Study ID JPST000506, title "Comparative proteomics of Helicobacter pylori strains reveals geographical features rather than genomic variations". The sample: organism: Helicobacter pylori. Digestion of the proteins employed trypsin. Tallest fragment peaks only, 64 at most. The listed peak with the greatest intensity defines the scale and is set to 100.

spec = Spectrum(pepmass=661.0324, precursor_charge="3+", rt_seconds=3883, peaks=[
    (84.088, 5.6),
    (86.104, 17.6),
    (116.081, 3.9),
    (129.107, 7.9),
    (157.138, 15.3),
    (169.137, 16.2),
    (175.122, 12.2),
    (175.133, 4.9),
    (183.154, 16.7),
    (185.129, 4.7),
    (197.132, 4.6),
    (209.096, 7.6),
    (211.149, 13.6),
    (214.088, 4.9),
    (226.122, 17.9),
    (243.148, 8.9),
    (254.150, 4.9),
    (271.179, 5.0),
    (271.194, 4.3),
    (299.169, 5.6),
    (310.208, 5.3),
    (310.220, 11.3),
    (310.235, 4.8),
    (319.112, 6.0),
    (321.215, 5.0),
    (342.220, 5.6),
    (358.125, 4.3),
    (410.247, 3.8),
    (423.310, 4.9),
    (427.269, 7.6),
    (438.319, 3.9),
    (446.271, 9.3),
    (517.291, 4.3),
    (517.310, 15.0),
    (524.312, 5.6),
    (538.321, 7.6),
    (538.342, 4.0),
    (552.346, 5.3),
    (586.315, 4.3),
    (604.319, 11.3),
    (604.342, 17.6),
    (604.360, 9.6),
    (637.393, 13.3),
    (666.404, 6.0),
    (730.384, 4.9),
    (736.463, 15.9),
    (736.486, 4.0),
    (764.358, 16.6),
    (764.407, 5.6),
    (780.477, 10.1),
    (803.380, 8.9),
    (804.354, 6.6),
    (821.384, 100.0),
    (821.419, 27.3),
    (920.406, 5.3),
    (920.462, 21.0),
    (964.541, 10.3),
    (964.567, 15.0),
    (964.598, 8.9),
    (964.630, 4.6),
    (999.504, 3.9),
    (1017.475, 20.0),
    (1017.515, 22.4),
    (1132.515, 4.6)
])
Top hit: ALNKPIVLDPVGC[Carbamidomethyl]SASALR [very high, 99%]
Mods: carbamidomethylation on C13 | Calculated mass: 1980.0826 Da | Mass error: -3.7 ppm | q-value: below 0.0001 | Order not fixed by the main ion series: A1-L2, S16-L18
Assigned peaks: 175.122 y1; 446.271 y4; 517.310 y5; 604.342 y6; 764.358 y7; 821.384 y8; 920.462 y9; 1017.515 y10; 1132.515 y11; 185.129 b2; 299.169 b3; 427.269 b4; 524.312 b5; 637.393 b6; 736.463 b7; 964.598 b9; 342.220 y3-NH3; 586.315 y6-H2O; 803.380 y8-H2O; 804.354 y8-NH3; 999.504 y10-H2O; 410.247 b4-NH3; 254.150 b5-NH3++; 310.208 b6-H2O++; 157.138 a2; 271.179 a3; 169.137 int PV-CO; 197.132 int PV; 243.148 int NK; 319.112 int C[Carbamidomethyl]SA; 538.321 int PIVLD